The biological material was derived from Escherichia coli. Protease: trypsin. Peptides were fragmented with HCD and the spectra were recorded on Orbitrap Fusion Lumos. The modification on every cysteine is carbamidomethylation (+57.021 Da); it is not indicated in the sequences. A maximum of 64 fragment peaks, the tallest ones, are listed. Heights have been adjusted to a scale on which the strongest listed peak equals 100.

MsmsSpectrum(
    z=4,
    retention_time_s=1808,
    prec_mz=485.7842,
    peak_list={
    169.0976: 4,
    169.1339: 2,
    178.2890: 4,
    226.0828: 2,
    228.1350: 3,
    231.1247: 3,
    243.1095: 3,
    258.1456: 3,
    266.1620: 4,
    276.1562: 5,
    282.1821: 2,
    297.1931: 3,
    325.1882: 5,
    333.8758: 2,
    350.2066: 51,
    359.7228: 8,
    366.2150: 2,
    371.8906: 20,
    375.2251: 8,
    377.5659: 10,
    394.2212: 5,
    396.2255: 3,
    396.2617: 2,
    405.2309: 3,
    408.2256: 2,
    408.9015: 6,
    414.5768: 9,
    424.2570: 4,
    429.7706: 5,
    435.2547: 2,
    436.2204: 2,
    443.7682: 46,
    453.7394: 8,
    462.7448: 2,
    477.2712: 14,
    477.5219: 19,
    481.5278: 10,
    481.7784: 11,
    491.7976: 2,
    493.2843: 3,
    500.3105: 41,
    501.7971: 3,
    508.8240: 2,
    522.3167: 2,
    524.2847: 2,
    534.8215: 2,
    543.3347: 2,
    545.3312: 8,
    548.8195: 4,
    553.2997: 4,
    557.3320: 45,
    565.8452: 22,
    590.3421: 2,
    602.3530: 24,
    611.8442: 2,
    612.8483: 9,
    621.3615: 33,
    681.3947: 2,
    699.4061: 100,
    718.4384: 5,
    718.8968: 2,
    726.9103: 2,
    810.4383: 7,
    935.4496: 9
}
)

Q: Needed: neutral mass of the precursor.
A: Subtract 1.00728 from the m/z and multiply the result by 4: 1939.108 Da.

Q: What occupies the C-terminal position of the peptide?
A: Residue: lysine (K).

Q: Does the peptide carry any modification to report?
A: No modification to report.

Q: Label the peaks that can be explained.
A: [(276.16, "y2"), (375.23, "y3"), (545.33, "y5"), (602.35, "y6"), (699.41, "y7"), (350.21, "y7++"), (611.84, "y12++"), (266.16, "b2"), (394.22, "b3"), (522.32, "b4"), (718.44, "b6"), (359.72, "b6++"), (443.77, "b8++"), (500.31, "b9++"), (333.88, "b9+++"), (557.33, "b10++"), (371.89, "b10+++"), (621.36, "b11++"), (414.58, "b11+++"), (726.91, "b14++"), (258.15, "y2-H2O"), (681.39, "y7-H2O"), (810.44, "y8-NH3"), (405.23, "y8-H2O++"), (462.74, "y9-NH3++"), (435.25, "b8-NH3++"), (491.80, "b9-NH3++"), (548.82, "b10-NH3++"), (612.85, "b11-NH3++"), (481.53, "precursor-NH3++++"), (169.10, "internal PA"), (228.14, "internal LN"), (243.11, "internal NQ"), (282.18, "internal PAL"), (325.19, "internal PGGI"), (396.23, "internal PALN"), (424.26, "internal PGGIV"), (524.28, "internal PALNQ"), (553.30, "internal PGGIVE"), (481.78, "precursor-NH3++++ iso1")]

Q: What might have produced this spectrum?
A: KHQKPVPALNQPGGIVEK [firm]

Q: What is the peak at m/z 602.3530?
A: The ion y6 accounts for m/z 602.3530: the last 6 residues (GGIVEK), charge 1+.

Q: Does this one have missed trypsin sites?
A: 1 in total, after K1.

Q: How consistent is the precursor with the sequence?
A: Error +3.8 ppm vs. calculated m/z 485.7824.